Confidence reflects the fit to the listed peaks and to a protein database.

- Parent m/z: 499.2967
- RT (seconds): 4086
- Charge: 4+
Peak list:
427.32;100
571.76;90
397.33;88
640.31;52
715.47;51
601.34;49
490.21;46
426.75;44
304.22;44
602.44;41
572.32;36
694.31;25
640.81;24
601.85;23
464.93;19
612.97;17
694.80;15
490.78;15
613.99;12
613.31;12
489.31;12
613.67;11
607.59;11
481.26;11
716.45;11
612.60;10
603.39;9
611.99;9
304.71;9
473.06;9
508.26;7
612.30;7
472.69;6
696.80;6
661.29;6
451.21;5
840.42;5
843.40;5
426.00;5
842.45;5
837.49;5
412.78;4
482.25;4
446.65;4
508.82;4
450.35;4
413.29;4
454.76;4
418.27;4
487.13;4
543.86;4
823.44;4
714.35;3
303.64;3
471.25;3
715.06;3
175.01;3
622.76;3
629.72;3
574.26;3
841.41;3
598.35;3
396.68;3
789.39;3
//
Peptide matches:
1. [TMTpro]-IALLHYADGEK[TMTpro]R, probability 0.99
Mods: a TMTpro tag on the N-terminus and a TMTpro tag on K11 | Molecular formula: C78[13C]14H150N20[15N]4O24 | Monoisotopic mass: 1993.1606 Da
Peak labels:
175.01	y1+
304.22	y2++
397.33	y4++
418.27	b1+
426.75	b5++
464.93	y9+++
481.26	y6-H2O++
489.31	b2+
490.21	y6++
543.86	b7++
571.76	y7++
601.34	b8++
607.59	y2+ or b11+++
640.31	y8++
694.31	b10++
715.47	b4+
716.45	b4+ M+1

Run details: This sample is of Streptomyces formicae origin. Conditions of this sample: material: whole-cell biomass; medium: SFM agar; time: 5 days growth. Digestion: trypsin. The fragmentation method was CID, and the measurements were made on Orbitrap Eclipse. Fragment masses are of low resolution, good to about 0.5 m/z.